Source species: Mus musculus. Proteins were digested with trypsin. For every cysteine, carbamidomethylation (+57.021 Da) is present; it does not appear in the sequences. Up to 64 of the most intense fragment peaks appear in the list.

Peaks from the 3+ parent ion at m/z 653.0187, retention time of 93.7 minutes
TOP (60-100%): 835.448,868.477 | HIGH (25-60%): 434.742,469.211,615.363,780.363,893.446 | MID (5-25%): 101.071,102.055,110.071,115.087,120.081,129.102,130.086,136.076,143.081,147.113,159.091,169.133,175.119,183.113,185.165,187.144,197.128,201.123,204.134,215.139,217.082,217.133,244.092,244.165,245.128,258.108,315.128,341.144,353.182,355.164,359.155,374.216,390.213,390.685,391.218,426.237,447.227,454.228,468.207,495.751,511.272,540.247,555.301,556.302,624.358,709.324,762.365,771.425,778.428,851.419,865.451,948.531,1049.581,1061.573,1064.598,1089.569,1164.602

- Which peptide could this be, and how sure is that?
  RPPDNEALPVPFLHAQR
Certainty: 99%

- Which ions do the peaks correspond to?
  y1 (175.12), y3 (374.22), y4 (511.27), y5 (624.36), y6 (771.43), y7 (868.48), y7++ (434.74), y9 (1064.60), b6 (709.32), b6++ (355.16), b7 (780.36), b7++ (390.69), b8 (893.45), b8++ (447.23), b9++ (495.75), b10 (1089.57), a8 (865.45), a10 (1061.57), internal-NEA (315.13), imm. Q (101.07), imm. E (102.06), imm. H (110.07), imm. F (120.08)
Probable co-eluting peptide: AADTIGYPVMIR, charge 2, m/z 653.85; its peaks: b2 (143.08), b3 (258.11), b4 (359.16), y5 (615.36), y6 (778.43), y7 (835.45), y8 (948.53), y9 (1049.58), y10 (1164.60)